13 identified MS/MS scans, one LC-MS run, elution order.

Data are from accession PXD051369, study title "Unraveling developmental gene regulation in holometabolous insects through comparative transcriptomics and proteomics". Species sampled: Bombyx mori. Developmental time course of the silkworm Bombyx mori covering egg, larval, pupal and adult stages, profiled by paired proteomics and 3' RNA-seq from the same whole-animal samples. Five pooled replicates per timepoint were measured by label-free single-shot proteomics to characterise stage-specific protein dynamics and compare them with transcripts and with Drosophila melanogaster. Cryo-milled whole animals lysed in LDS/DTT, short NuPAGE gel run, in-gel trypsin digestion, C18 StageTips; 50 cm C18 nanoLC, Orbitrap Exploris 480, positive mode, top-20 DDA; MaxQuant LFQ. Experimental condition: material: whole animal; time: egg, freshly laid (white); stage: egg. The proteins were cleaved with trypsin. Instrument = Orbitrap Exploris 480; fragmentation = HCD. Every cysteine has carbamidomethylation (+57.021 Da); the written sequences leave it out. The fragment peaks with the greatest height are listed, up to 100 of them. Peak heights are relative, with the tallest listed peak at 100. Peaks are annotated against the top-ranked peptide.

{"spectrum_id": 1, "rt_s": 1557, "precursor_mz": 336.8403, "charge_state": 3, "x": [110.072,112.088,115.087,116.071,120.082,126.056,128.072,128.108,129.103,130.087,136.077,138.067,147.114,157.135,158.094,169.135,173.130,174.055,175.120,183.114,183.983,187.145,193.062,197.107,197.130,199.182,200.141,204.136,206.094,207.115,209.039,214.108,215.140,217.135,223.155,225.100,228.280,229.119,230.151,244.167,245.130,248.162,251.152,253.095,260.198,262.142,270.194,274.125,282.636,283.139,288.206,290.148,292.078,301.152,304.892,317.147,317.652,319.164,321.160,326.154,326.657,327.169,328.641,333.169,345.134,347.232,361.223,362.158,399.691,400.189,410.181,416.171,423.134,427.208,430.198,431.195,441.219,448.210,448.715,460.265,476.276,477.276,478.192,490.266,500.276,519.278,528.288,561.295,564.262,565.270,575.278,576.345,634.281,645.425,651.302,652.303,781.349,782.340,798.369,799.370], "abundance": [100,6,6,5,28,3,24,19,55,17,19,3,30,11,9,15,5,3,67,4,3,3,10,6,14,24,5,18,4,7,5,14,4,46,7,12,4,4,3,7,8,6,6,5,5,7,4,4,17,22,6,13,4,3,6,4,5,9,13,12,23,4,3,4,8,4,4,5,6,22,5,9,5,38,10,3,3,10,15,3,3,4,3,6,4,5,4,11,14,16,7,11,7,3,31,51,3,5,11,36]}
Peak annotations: {"y1 +R": 175.120, "y2 +D": 290.148, "y3 +H": 427.208, "y3++": 214.108, "y4 +H": 564.262, "y4++": 282.636, "y5 +S": 651.302, "y5++": 326.154, "y6 +F": 798.369, "y6++": 399.691, "y7++ +P": 448.210, "y1-NH3": 158.094, "y3-NH3": 410.181, "y4-NH3++": 274.125, "y5-NH3": 634.281, "y5-H2O++": 317.147, "y6-NH3": 781.349, "internal-SHH": 362.158, "Imm-H": 110.072, "Imm-R-NH3": 112.088, "Imm-F": 120.082}
Proposed peptides:
1. IPFSHHDR (confidence 99%)
Precursor error: +5.3 ppm | Explained intensity: 33% | Bonds covered: 7 of 7 | Residues the ladder does not order: none

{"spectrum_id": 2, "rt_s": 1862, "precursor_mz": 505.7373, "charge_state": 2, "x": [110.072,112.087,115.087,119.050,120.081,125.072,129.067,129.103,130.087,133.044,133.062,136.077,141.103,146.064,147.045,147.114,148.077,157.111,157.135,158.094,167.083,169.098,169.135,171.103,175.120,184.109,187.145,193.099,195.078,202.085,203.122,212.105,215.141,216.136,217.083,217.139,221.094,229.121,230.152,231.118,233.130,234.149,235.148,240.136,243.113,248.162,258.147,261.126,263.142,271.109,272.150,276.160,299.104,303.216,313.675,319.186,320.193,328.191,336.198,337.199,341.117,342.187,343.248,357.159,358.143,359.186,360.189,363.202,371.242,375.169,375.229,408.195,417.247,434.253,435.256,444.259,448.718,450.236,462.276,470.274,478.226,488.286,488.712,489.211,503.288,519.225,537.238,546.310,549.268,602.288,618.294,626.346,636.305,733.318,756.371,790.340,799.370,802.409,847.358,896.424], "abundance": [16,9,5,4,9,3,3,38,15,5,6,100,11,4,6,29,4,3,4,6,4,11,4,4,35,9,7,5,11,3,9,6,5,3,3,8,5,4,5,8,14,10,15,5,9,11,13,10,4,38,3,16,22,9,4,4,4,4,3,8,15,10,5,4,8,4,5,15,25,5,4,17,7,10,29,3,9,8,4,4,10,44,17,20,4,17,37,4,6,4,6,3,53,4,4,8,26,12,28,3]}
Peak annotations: {"y1 +K": 147.114, "y2 +T": 248.162, "y3 +C": 408.195, "y4 +E": 537.238, "y5 +V": 636.305, "y6 +Y": 799.370, "y7 +P": 896.424, "y7++": 448.718, "b2 +NP": 212.105, "b3 +Y": 375.169, "y1-H2O": 129.103, "y1-NH3": 130.087, "y2-H2O": 230.152, "y4-H2O": 519.225, "y5-H2O": 618.294, "b2-NH3": 195.078, "b3-H2O": 357.159, "b3-NH3": 358.143, "a2": 184.109, "Imm-C(cam)": 133.044, "Imm-Y": 136.077}
Proposed peptides:
1. NPYVECTK (confidence 99%)
Precursor error: +6.1 ppm | Explained intensity: 36% | Bonds covered: 7 of 7 | Residues the ladder does not order: none

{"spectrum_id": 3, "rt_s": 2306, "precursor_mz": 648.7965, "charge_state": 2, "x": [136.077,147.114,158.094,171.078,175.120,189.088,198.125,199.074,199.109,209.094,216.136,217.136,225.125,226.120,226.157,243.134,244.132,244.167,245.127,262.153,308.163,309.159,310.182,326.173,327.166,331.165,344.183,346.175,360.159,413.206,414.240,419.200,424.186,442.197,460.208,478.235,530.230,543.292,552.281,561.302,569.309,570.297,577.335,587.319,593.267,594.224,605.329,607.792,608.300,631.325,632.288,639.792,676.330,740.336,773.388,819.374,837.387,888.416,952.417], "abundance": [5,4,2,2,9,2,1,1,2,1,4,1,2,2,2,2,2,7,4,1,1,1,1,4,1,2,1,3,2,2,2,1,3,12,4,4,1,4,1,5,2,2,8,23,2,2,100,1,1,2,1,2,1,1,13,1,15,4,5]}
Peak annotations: {"y1 +K": 147.114, "y2 +P": 244.167, "y4 +SM(ox)": 478.235, "y5 +D": 593.267, "y6 +F": 740.336, "y7 +P": 837.387, "y7++": 419.200, "y8 +D": 952.417, "b4": 460.208, "y2-H2O": 226.157, "y4-CH4SO": 414.240, "y7-CH4SO": 773.388, "y7-H2O": 819.374, "y8-CH4SO": 888.416, "b2-H2O": 199.074, "b3-H2O": 327.166, "b4-H2O": 442.197, "a2": 189.088, "precursor-H2O++": 639.792, "internal-SKD": 331.165, "internal-DPF": 360.159, "internal-PFDSM(ox)": 594.224}
Proposed peptides:
1. ESKDPFDSM(ox)PK (confidence 99%)
Precursor error: +6.2 ppm | Explained intensity: 29% | Bonds covered: 7 of 10 | Residues the ladder does not order: E1-K3, S8-M9

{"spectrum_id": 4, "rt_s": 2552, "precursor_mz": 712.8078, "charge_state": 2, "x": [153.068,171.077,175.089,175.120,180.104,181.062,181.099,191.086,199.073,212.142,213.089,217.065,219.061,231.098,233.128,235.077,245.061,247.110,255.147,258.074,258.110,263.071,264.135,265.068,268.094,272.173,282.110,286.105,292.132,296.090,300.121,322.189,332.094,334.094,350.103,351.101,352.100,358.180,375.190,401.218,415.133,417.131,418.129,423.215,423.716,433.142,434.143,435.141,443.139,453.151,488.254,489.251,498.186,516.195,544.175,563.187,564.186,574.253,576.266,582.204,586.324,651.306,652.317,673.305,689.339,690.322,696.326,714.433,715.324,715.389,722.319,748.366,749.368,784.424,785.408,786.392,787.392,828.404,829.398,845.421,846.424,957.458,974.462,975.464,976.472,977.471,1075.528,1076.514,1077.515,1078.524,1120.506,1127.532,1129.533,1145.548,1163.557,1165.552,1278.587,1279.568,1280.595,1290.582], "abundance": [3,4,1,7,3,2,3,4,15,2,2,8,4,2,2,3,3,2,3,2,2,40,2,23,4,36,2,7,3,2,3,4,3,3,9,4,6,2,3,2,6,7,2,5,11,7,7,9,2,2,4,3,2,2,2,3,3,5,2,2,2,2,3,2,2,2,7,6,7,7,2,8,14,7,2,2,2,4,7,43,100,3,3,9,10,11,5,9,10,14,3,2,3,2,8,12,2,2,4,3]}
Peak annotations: {"y1 +R": 175.120, "y2 +P": 272.173, "y3 +E": 401.218, "y4 +S": 488.254, "y6 +PY": 748.366, "y7 +P": 845.421, "y7++": 423.215, "y8 +E": 974.462, "b2 +M(ox)D": 263.071, "b3 +S": 350.103, "y2-NH3": 255.147, "b2-CH4SO": 199.073, "b2-H2O": 245.061, "b3-CH4SO": 286.105, "b3-H2O": 332.094, "b4-H2O": 433.142, "b5-CH4SO": 516.195, "a2": 235.077, "internal-PPY": 358.180, "internal-PPYSE": 574.253}
Proposed peptides:
1. M(ox)DSTEPPYSEPR (confidence 99%)
Precursor error: +6.0 ppm | Explained intensity: 31% | Bonds covered: 9 of 11 | Residues the ladder does not order: M1-D2, P7-Y8

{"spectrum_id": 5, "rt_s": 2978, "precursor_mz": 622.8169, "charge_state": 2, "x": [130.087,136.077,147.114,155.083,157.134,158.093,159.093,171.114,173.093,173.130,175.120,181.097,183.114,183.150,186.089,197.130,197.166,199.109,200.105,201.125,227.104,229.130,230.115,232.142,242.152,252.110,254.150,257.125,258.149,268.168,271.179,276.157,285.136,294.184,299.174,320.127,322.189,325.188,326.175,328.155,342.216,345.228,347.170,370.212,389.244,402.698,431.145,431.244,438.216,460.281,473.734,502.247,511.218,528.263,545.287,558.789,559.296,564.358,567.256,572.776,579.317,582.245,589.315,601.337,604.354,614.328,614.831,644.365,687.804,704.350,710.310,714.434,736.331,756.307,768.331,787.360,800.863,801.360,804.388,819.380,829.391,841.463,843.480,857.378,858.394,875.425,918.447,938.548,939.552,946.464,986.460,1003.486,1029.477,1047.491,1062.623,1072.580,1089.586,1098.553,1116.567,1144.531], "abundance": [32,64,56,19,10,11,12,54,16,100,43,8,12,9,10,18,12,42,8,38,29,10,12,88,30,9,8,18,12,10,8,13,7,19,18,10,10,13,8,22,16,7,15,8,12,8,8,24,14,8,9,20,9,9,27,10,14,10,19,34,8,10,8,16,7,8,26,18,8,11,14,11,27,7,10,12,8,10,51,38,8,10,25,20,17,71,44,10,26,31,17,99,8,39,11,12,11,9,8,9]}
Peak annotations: {"y1 +K": 147.114, "y2 +F": 294.184, "y3 +H": 431.244, "y4 +N": 545.287, "y6 +CV": 804.388, "y6++": 402.698, "y7 +A": 875.425, "y7++": 438.216, "y8 +A": 946.464, "y8++": 473.734, "y9 +G": 1003.486, "y9++": 502.247, "y10 +L": 1116.567, "y10++": 558.789, "b3 +GAL": 242.152, "b4 +G": 299.174, "b5 +A": 370.212, "y1-NH3": 130.087, "y4-NH3": 528.263, "y6-NH3": 787.360, "y7-NH3": 858.394, "y9-NH3": 986.460, "a4": 271.179, "a5": 342.216, "internal-GAA": 200.105}
Proposed peptides:
1. GALGAACVNHFK (confidence 99%)
Precursor error: +4.9 ppm | Explained intensity: 31% | Bonds covered: 9 of 11 | Residues the ladder does not order: G1-A2, C7-V8

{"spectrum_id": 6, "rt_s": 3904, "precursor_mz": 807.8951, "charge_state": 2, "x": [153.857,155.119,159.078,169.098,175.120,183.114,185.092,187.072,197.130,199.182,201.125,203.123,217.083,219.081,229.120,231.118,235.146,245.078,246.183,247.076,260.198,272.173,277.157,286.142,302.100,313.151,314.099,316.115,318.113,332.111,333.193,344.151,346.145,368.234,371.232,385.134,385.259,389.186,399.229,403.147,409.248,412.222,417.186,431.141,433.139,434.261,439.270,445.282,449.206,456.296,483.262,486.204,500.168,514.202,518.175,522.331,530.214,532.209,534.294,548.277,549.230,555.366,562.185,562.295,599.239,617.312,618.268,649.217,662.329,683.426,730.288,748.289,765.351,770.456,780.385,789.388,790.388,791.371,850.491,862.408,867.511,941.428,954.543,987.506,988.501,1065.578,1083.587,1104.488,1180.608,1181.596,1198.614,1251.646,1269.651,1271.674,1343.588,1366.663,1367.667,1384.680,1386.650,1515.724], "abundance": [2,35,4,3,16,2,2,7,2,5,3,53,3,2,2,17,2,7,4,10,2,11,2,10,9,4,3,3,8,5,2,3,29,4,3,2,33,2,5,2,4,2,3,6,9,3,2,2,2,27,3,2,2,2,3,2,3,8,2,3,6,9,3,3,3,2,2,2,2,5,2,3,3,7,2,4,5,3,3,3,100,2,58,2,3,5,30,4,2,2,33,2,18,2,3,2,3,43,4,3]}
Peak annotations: {"y1 +R": 175.120, "y3 +PI": 385.259, "y4 +A": 456.296, "y5 +V": 555.366, "y6 +Q": 683.426, "y7 +S": 770.456, "y8 +P": 867.511, "y8++": 434.261, "y9 +S": 954.543, "y10 +E": 1083.587, "y11 +D": 1198.614, "y12 +A": 1269.651, "y13 +D": 1384.680, "y14 +M": 1515.724, "b2 +VM": 231.118, "b3 +D": 346.145, "b4 +A": 417.186, "b5 +D": 532.209, "b7 +ES": 748.289, "y3-NH3": 368.234, "y4-NH3": 439.270, "y8-NH3": 850.491, "y10-H2O": 1065.578, "y11-H2O": 1180.608, "y11-NH3": 1181.596, "y12-H2O": 1251.646, "y13-H2O": 1366.663, "b5-H2O": 514.202, "a2": 203.123, "a4": 389.186, "internal-DA-CO": 159.078, "internal-AP": 169.098, "internal-SP": 185.092, "internal-DA": 187.072, "internal-ES": 217.083, "internal-MD-CO": 219.081, "internal-DE": 245.078, "internal-MD": 247.076, "internal-DAD": 302.100, "internal-PSQ": 313.151, "internal-DES-H2O": 314.099, "internal-ADE": 316.115, "internal-MDA": 318.113, "internal-DES": 332.111, "internal-ADES": 403.147, "internal-PSQV": 412.222, "internal-DADE": 431.141, "internal-MDAD": 433.139, "internal-PSQVA": 483.262, "y13-H2O isotope": 1367.667}
Proposed peptides:
1. VMDADESPSQVAPIR (confidence 99%)
Precursor error: +2.3 ppm | Explained intensity: 77% | Bonds covered: 13 of 14 | Residues the ladder does not order: P13-I14

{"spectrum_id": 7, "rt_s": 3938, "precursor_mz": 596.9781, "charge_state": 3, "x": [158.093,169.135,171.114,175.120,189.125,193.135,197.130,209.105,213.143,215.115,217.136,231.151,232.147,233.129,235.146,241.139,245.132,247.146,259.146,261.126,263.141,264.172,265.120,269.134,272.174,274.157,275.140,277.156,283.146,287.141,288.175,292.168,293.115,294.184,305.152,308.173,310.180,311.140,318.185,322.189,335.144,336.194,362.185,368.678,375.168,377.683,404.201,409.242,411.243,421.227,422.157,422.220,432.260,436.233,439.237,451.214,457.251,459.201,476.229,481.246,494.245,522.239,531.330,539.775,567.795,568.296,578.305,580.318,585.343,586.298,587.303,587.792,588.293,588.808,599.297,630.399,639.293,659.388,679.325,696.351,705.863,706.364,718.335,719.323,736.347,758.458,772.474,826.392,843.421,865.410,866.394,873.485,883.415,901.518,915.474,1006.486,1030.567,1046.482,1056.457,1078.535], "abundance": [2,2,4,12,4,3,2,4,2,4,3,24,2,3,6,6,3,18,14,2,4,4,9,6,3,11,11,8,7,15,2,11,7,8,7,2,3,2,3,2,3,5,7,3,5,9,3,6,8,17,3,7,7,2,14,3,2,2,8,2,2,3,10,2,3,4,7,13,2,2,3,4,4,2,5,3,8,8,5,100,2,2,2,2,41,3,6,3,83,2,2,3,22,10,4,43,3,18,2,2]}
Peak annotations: {"y1 +R": 175.120, "y4 +SGL": 432.260, "y5 +V": 531.330, "y6 +V": 630.399, "y7 +Q": 758.458, "y8 +D": 873.485, "y12++": 705.863, "b2 +AV": 171.114, "y1-NH3": 158.093, "y12++ isotope": 706.364}
Proposed peptides:
1. AVAHVWDHDQVVSGLR (confidence 90%)
Precursor error: +3.2 ppm | Explained intensity: 6% | Bonds covered: 8 of 15 | Residues the ladder does not order: A1-V2, A3-H4, V5-H8, S13-L15

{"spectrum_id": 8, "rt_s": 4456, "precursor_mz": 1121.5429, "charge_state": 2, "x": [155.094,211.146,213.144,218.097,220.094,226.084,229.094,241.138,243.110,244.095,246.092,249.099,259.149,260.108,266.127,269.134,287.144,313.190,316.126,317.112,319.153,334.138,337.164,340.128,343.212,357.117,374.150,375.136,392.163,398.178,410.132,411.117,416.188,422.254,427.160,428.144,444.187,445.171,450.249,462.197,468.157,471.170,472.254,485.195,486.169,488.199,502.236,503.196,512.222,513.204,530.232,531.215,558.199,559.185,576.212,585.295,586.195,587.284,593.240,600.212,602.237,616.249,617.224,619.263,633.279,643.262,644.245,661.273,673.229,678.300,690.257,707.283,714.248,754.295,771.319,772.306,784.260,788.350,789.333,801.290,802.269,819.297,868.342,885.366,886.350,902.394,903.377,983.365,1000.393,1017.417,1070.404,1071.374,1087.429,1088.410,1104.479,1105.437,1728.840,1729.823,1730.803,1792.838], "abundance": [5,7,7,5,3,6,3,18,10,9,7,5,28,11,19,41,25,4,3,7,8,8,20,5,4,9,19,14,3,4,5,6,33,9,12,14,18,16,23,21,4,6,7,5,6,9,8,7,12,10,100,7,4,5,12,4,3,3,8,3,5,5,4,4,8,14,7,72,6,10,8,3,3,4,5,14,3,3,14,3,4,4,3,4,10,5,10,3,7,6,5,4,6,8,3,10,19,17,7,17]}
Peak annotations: {"y3 +PAR": 343.212, "y4 +E": 472.254, "y5 +D": 587.284, "y17": 1792.838, "b2 +HQ": 266.127, "b3 +A": 337.164, "b4 +I": 450.249, "y17-CH4SO": 1728.840, "b2-NH3": 249.099, "b3-H2O": 319.153, "a4": 422.254}
Proposed peptides:
1. HQAIPGAVTLYGANM(ox)DDEPAR (confidence 90%)
Precursor error: +10.2 ppm | Explained intensity: 13% | Bonds covered: 6 of 20 | Residues the ladder does not order: H1-Q2, P5-D16, P19-R21

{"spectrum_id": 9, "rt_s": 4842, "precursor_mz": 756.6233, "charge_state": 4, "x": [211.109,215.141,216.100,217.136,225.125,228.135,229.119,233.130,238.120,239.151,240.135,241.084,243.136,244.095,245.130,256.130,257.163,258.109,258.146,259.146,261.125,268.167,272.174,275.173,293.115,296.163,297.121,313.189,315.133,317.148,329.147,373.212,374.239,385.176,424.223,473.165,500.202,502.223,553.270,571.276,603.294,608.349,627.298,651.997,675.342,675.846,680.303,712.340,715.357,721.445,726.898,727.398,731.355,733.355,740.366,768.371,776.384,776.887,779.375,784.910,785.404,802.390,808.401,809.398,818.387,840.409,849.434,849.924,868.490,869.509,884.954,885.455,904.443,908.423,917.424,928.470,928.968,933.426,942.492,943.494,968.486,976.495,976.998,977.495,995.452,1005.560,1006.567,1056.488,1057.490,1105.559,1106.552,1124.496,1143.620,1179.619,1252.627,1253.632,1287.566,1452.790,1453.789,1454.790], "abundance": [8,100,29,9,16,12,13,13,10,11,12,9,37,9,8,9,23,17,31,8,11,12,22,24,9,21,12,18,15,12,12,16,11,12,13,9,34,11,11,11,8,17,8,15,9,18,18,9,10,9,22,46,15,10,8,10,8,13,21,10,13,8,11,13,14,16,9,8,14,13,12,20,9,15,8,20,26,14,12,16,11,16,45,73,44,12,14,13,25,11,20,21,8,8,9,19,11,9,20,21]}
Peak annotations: {"y2 +QK": 275.173, "y3 +V": 374.239, "y5 +SF": 608.349, "y7 +FI": 868.490, "y8 +H": 1005.560, "y12": 1452.790, "y12++": 726.898, "y17++": 976.495, "b2 +EL": 243.136, "b5 +AQE": 571.276, "y2-H2O": 257.163, "y2-NH3": 258.146, "b2-H2O": 225.125, "b3-H2O": 296.163, "b4-H2O": 424.223, "b5-H2O": 553.270, "a2": 215.141, "internal-PSA-H2O": 238.120, "internal-PSA": 256.130, "internal-QEG-H2O": 297.121, "internal-LAQ": 313.189, "internal-QEG": 315.133, "internal-TNT": 317.148, "internal-AQE": 329.147, "internal-PSAE": 385.176, "internal-PSAED": 500.202, "y8 isotope": 1006.567}
Proposed peptides:
1. ELAQEGQTNTPSAEDPVNHHFISFVQK (confidence 90%)
Precursor error: +7.3 ppm | Explained intensity: 33% | Bonds covered: 9 of 26 | Residues the ladder does not order: E1-L2, A3-E5, G6-T10, P11-D15, P16-H19, F21-I22, S23-F24, Q26-K27

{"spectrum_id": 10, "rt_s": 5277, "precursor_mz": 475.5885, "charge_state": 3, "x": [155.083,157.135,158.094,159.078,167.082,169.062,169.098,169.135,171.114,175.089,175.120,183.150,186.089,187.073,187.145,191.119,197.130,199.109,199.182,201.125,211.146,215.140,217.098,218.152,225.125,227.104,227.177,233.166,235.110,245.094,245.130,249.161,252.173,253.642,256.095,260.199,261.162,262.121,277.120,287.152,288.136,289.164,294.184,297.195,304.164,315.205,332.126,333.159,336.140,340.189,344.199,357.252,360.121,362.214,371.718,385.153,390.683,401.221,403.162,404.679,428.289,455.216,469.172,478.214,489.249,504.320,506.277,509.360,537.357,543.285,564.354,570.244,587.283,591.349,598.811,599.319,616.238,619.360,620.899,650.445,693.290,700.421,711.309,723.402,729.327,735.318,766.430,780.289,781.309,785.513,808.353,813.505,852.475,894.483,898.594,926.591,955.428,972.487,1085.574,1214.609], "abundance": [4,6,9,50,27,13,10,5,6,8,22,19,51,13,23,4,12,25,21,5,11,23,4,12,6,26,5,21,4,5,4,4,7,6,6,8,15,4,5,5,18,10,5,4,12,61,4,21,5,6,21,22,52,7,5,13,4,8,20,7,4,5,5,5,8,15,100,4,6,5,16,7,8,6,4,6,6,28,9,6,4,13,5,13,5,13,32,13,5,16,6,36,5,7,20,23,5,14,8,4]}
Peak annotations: {"y2 +LK": 260.199, "y3 +P": 357.252, "y4 +F": 504.320, "y6++ +TH": 371.718, "y8 +DD": 972.487, "y9 +I": 1085.574, "y9++": 543.285, "y10 +E": 1214.609, "b2 +LP": 211.146, "b3 +E": 340.189, "a2": 183.150}
Proposed peptides:
1. LPEIDDTHFPLK (confidence 90%)
Precursor error: +6.3 ppm | Explained intensity: 9% | Bonds covered: 7 of 11 | Residues the ladder does not order: L1-P2, T7-H8, L11-K12
Probable co-eluting peptide: ANFLPSFR/2 at m/z 476.26, with y1 175.120, b2 186.089, b3 333.159, y4 506.277, y5 619.360, y6 766.430

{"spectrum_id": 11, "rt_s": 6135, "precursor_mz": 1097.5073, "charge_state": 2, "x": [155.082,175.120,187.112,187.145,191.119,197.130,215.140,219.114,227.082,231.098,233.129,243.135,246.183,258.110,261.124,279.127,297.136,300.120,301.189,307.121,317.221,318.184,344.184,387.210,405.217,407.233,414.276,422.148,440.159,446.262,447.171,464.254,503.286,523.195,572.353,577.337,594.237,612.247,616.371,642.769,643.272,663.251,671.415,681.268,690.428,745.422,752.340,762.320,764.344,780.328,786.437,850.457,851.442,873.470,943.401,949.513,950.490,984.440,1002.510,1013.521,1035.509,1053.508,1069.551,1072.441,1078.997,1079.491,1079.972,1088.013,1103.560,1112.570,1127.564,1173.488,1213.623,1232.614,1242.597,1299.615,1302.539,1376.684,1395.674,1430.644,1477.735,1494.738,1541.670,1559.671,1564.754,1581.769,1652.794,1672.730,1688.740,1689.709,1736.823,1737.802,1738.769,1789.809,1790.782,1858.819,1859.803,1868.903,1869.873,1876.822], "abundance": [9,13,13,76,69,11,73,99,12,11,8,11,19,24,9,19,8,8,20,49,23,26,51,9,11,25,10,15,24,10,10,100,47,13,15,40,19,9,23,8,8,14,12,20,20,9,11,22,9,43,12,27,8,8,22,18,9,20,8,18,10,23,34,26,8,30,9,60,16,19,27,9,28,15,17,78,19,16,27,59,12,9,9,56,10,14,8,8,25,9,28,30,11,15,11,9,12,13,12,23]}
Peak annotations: {"y3 +PYK": 407.233, "y4 +G": 464.254, "y5 +L": 577.337, "y6 +L": 690.428, "y7 +C": 850.457, "y8 +Y": 1013.521, "y9 +N": 1127.564, "y10 +D": 1242.597, "y11 +G": 1299.615, "y12 +M": 1430.644, "y14 +EE": 1688.740, "y15 +T": 1789.809, "y16 +S": 1876.822, "b2 +AF": 219.114, "b3 +V": 318.184, "b4 +S": 405.217, "b7 +TEE": 764.344, "y13-H2O": 1541.670, "y16-H2O": 1858.819, "y16-NH3": 1859.803, "b4-H2O": 387.210, "a2": 191.119}
Proposed peptides:
1. AFVSTEEMGDNYCLLGPYK (confidence 90%)
Precursor error: +11.0 ppm | Explained intensity: 33% | Bonds covered: 14 of 18 | Residues the ladder does not order: A1-F2, P17-K19

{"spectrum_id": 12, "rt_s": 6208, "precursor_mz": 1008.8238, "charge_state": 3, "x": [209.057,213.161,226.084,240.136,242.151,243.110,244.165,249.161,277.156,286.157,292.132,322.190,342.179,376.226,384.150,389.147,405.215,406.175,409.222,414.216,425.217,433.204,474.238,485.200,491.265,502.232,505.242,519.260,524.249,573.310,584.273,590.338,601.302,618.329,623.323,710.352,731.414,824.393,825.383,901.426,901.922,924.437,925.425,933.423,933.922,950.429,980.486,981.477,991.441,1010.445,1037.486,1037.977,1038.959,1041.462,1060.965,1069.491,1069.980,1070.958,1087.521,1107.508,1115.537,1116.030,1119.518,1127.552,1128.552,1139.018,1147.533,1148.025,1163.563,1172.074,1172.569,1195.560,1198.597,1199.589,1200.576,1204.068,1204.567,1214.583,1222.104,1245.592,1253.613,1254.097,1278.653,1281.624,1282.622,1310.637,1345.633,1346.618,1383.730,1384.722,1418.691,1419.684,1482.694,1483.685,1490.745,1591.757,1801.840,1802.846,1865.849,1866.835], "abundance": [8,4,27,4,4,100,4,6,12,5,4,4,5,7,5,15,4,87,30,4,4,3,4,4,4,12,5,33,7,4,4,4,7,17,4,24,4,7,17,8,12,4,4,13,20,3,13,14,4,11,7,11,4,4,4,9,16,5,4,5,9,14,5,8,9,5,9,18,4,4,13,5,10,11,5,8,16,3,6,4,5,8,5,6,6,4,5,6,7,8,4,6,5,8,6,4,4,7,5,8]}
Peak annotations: {"y2 +FR": 322.190, "y3 +S": 409.222, "y4 +D": 524.249, "y5 +V": 623.323, "y6 +S": 710.352, "y7 +N": 824.393, "y9 +GV": 980.486, "y10 +F": 1127.552, "y11 +A": 1198.597, "y12 +M(ox)": 1345.633, "y13 +H": 1482.694, "y17": 1865.849, "y17++": 933.423, "y22++": 1147.533, "y23++ +L": 1204.068, "y24++ +V": 1253.613, "b2 +NQ": 243.110, "b3 +Y": 406.175, "b4 +L": 519.260, "b5 +V": 618.329, "b6 +L": 731.414, "y12-CH4SO": 1281.624, "y13-CH4SO": 1418.691, "y17-CH4SO": 1801.840, "y17-CH4SO++": 901.426, "y20-NH3++": 1060.965, "y22-NH3++": 1139.018, "y23-CH4SO++": 1172.074, "y23-NH3++": 1195.560, "b2-NH3": 226.084, "b3-NH3": 389.147, "b4-NH3": 502.232, "b5-NH3": 601.302, "a4": 491.265, "a5": 590.338, "internal-LV": 213.161, "internal-YL-CO": 249.161, "internal-YL": 277.156, "internal-QY": 292.132, "internal-YLV": 376.226, "internal-QYL": 405.215, "y17-CH4SO++ isotope": 901.922, "y17++ isotope": 933.922, "y10 isotope": 1128.552, "y22++ isotope": 1148.025, "y23++ isotope": 1204.567, "y12-CH4SO isotope": 1282.622, "y13-CH4SO isotope": 1419.684, "y13 isotope": 1483.685, "y17-CH4SO isotope": 1802.846}
Proposed peptides:
1. NQYLVLGVGTNPNGDHM(ox)AFGVNSVDSFR (confidence 99%)
Precursor error: +9.9 ppm | Explained intensity: 67% | Bonds covered: 17 of 27 | Residues the ladder does not order: N1-Q2, G7-N11, P12-D15, G20-V21, F27-R28

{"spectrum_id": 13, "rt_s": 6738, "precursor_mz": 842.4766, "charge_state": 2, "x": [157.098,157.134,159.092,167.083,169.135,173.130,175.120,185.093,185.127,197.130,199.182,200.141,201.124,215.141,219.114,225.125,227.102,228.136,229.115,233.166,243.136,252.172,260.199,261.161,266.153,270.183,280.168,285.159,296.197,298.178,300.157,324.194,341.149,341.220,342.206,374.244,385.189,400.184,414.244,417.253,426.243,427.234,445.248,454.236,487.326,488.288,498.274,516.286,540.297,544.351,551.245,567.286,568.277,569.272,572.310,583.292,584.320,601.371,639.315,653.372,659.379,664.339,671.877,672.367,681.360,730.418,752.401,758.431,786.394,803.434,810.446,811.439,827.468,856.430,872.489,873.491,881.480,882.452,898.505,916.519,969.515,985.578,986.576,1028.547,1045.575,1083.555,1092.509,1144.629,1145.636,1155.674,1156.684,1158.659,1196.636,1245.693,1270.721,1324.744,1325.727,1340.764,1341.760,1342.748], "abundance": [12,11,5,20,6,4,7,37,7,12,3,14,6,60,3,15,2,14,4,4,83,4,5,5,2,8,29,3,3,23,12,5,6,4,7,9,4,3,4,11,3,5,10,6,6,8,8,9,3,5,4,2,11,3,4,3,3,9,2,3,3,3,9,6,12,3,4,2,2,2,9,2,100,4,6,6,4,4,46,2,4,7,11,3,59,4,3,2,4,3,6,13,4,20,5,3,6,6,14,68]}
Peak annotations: {"y2 +IK": 260.199, "y3 +N": 374.244, "y4 +L": 487.326, "y5 +N": 601.371, "y6 +E": 730.418, "y7 +P": 827.468, "y8 +A": 898.505, "y9 +F": 1045.575, "y10 +I": 1158.659, "y11 +S": 1245.693, "y12 +P": 1342.748, "y12++": 671.877, "b2 +EL": 243.136, "b3 +V": 342.206, "y7-NH3": 810.446, "y8-NH3": 881.480, "y9-NH3": 1028.547, "y12-H2O": 1324.744, "y12-NH3": 1325.727, "b2-H2O": 225.125, "b3-H2O": 324.194, "a2": 215.141, "internal-PS-CO": 157.098, "internal-PS-H2O": 167.083, "internal-VP-CO": 169.135, "internal-SI-CO": 173.130, "internal-PS": 185.093, "internal-VP": 197.130, "internal-NL-CO": 200.141, "internal-SI": 201.124, "internal-FA": 219.114, "internal-PE": 227.102, "internal-NL": 228.136, "internal-IF-CO": 233.166, "internal-IF": 261.161, "internal-PSI-H2O": 280.168, "internal-PSI": 298.178, "internal-PEN": 341.149, "internal-LNI": 341.220, "internal-PSIF": 445.248, "internal-PENL": 454.236, "internal-PSIFA": 516.286, "internal-PENLN": 568.277, "internal-PENLNI": 681.360}
Proposed peptides:
1. ELVPSIFAPENLNIK (confidence 99%)
Precursor error: +8.5 ppm | Explained intensity: 75% | Bonds covered: 12 of 14 | Residues the ladder does not order: E1-L2, I14-K15